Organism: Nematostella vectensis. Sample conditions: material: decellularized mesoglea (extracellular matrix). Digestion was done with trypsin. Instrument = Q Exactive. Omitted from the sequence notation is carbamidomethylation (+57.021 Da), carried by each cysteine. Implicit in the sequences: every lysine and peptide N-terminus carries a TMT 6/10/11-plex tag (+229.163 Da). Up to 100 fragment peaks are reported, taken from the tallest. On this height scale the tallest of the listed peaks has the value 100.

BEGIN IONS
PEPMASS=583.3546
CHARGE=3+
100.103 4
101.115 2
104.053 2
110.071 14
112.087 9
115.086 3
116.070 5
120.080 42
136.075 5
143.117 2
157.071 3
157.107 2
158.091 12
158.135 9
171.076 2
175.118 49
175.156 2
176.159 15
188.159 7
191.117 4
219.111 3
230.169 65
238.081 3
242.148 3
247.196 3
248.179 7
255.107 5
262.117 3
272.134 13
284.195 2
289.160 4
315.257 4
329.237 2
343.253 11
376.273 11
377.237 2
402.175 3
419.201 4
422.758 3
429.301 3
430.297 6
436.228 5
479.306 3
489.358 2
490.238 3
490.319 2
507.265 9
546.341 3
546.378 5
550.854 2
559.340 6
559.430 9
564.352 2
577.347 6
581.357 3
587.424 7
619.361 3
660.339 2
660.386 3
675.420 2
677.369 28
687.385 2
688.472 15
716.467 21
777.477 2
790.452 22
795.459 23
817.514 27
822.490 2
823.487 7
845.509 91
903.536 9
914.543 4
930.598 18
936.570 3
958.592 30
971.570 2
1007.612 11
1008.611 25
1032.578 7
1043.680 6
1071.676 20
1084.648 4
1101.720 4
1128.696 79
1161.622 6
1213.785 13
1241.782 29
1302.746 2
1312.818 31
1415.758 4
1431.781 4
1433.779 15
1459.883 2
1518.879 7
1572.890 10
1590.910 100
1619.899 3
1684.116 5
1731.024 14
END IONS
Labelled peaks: y1 +R at 175.118 | y2 +N at 289.160 | y3 +F at 436.228 | y4 +A at 507.265 | y6 +GI at 677.369 | y7 +L at 790.452 | y8 +I at 903.536 | y9 +E at 1032.578 | y10 +E at 1161.622 | b1 +K at 587.424 | b2 +E at 716.467 | b3 +E at 845.509 | b4 +I at 958.592 | b5 +L at 1071.676 | b6 +G at 1128.696 | b7 +I at 1241.782 | b8 +A at 1312.818 | b9 +F at 1459.883 | y1-H2O at 157.107 | y1-NH3 at 158.091 | y2-NH3 at 272.134 | y3-NH3 at 419.201 | y4-NH3 at 490.238 | y6-NH3 at 660.339 | a1 at 559.430 | a2 at 688.472 | a3 at 817.514 | a4 at 930.598 | a5 at 1043.680 | a7 at 1213.785 | prec-H2O 3+ at 577.347 | internal AF-CO at 191.117 | internal AF at 219.111 | internal GIA at 242.148 | internal FN at 262.117 | internal ILG at 284.195 | immonium R-NH3 at 112.087 | immonium F at 120.080 | cleaved tag at 230.169
Rank 1: KEEILGIAFNR
Probability correct: 0.99
Formula: C74[13C]8H136N18[15N]2O21 | Cleavages seen: 10 of 10 | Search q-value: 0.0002 | From protein: FERM domain-containing protein (NEMVEDRAFT_v1g212713, A7SIB3) | Protein positions: 542-552 | Species: Nematostella vectensis | Residues whose order the peaks leave open: none